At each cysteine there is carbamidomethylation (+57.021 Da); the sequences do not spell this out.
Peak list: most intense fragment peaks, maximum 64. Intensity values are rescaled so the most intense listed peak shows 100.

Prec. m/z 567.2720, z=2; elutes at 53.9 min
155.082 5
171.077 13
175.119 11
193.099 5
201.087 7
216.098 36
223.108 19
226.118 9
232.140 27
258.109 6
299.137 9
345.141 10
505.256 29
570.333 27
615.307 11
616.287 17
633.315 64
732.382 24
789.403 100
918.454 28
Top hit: SGAEGVQCIGR
Match confidence: 99%
Mods: only the fixed ones | Molecular formula: C44H76N16O17S | Calculated mass: 1132.5295 Da | Mass error: -0.1 ppm | Order not fixed by the main ion series: S1-A3, C8-I9
Assigned peaks:
155.082 5 ?
171.077 13 ?
175.119 11 y1
193.099 5 ?
201.087 7 internal AE
216.098 36 b3
223.108 19 ?
226.118 9 ?
232.140 27 y2
258.109 6 internal GAE
299.137 9 ?
345.141 10 b4
505.256 29 y4
570.333 27 ?
615.307 11 ?
616.287 17 y5-NH3
633.315 64 y5
732.382 24 y6
789.403 100 y7
918.454 28 y8

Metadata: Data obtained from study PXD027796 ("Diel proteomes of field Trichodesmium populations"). Conditions of this sample: organism: Trichodesmium; material: colonies of mixed morphology; setting: open ocean surface, subtropical Atlantic; extract: SDS protein extract, tryptic digest. Cleavage enzyme: trypsin. Acquisition instrument: Q Exactive HF.